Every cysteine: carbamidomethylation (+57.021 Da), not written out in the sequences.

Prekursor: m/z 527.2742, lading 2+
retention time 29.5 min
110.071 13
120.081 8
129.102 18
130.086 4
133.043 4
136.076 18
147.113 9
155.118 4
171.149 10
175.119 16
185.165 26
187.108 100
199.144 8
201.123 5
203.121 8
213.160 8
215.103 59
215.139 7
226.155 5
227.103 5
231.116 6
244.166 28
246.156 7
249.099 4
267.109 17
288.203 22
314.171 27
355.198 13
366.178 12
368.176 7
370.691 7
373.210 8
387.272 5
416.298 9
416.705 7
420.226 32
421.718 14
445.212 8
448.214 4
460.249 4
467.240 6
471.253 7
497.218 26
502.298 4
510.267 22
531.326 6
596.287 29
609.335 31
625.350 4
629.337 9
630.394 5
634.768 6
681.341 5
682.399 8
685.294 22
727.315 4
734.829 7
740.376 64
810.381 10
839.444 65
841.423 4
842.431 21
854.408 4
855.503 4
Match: DVVMVHEPK
Chance of being right: 99%
Alternatives: n/a
Mods: none | Precursor error: +1.3 ppm | Matched intensity: 67% | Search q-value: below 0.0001 | Neutral mass: 1052.534 Da | Order taken from the database: D1-V2
Peak assignments:
110.071 13 = imm. H
120.081 8 = none
129.102 18 = y(1)-H2O
130.086 4 = y(1)-NH3
133.043 4 = none
136.076 18 = none
147.113 9 = y(1)
155.118 4 = none
171.149 10 = int(VV-CO)
175.119 16 = none
185.165 26 = none
187.108 100 = a(2)
199.144 8 = int(VV)
201.123 5 = none
203.121 8 = int(VM-CO)
213.160 8 = none
215.103 59 = b(2)
215.139 7 = none
226.155 5 = y(2)-H2O
227.103 5 = int(EP)
231.116 6 = int(VM)
244.166 28 = y(2)
246.156 7 = none
249.099 4 = int(HE-H2O)
267.109 17 = int(HE)
288.203 22 = none
314.171 27 = b(3)
355.198 13 = y(3)-H2O
366.178 12 = int(VHE)
368.176 7 = int(MVH)
370.691 7 = y(6)²⁺
373.210 8 = y(3)
387.272 5 = none
416.298 9 = none
416.705 7 = none
420.226 32 = y(7)²⁺
421.718 14 = none
445.212 8 = b(4)
448.214 4 = none
460.249 4 = none
467.240 6 = int(VMVH)
471.253 7 = none
497.218 26 = int(MVHE)
502.298 4 = none
510.267 22 = y(4)
531.326 6 = none
596.287 29 = none
609.335 31 = y(5)
625.350 4 = none
629.337 9 = none
630.394 5 = none
634.768 6 = none
681.341 5 = b(6)
682.399 8 = none
685.294 22 = none
727.315 4 = none
734.829 7 = none
740.376 64 = y(6)
810.381 10 = b(7)
839.444 65 = y(7)
841.423 4 = none
842.431 21 = none
854.408 4 = none
855.503 4 = none

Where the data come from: The sample originates from Mus musculus. Sample conditions: strain: Min6; material: pancreatic beta cell line cells; treatment: anti-Flag pull-down; extract: Flag immunoprecipitation eluate. Proteolysis was carried out with trypsin. Acquired on Orbitrap Fusion Lumos with HCD.